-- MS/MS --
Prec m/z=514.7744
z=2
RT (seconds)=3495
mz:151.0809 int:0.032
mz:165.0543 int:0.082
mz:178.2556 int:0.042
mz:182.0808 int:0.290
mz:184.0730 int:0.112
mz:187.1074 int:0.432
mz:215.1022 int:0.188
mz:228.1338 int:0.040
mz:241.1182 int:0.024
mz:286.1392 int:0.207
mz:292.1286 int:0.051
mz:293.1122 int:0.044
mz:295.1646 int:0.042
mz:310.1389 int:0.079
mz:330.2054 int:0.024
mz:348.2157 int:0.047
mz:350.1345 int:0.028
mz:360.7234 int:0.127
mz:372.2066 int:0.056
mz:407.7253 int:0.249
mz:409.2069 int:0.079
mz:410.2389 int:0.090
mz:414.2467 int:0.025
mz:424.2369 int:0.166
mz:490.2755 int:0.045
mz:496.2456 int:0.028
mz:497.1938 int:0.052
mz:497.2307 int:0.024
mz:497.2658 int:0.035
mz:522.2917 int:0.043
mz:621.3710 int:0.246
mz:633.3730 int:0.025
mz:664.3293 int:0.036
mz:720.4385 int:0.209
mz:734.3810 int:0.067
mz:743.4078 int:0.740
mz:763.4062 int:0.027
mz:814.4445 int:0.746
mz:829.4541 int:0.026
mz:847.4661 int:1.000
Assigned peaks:
m/z 182.0808: y1 +Y
m/z 295.1646: y2 +L
m/z 743.4078: y6
m/z 372.2066: y6²⁺
m/z 814.4445: y7 +A
m/z 407.7253: y7²⁺
m/z 215.1022: b2 +DV
m/z 286.1392: b3 +A
m/z 734.3810: b7
m/z 847.4661: b8 +L
m/z 424.2369: b8²⁺
m/z 829.4541: b8-H2O
m/z 187.1074: a2
Proposed sequence: DVAPTHILY
Estimated probability: 99%
Could also be: n/a
PTMs: none; Elemental formula: C48H73N11O14; Precursor error: +0.4 ppm; Share of listed intensity explained: 71%; Backbone bonds with an ion: 4 of 8; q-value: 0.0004; Protein: Polynucleotide 5'-hydroxyl-kinase NOL9 (NOL9, Q5SY16); Protein positions: 563-571; Observed mass: 1027.534 Da

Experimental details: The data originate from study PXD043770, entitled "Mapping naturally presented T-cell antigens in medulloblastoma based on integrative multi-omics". Sampled organism(s): Homo sapiens. Tissue lysed in CHAPS buffer; HLA-I (W6/32) and HLA-II (Tü39/L243) immunoaffinity purification, TFA elution, ultrafiltration; some ZipTip C18 desalted, others direct injection; label-free DDA on Orbitrap Fusion Lumos. The sample: material: brain tumor tissue; clinical group: medulloblastoma; extract: HLA class I immunoprecipitation (W6/32). The peptides were analyzed without enzymatic digestion. MS/MS on Orbitrap Fusion Lumos, fragmentation by CID.